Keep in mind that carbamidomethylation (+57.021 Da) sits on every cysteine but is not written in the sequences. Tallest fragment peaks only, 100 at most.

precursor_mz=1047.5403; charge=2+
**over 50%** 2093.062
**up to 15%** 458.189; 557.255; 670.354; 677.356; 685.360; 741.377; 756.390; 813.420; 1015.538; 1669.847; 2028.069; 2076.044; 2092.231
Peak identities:
mz,ion
685.360,y6
813.420,y7 +Q
677.356,y13^2+
1669.847,y16 +TQS
741.377,b7
Putative IDs:
- [-17.0265]-QITVTQSPSITAAQPGQEVR	tentative
Measured neutral mass: 2093.066 Da

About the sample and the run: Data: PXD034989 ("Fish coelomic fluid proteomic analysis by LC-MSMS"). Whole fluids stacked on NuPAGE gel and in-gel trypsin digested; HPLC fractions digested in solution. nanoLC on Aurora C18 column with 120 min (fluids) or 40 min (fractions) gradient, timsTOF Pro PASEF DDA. Proteins were digested with trypsin. The measurements were made on timsTOF Pro.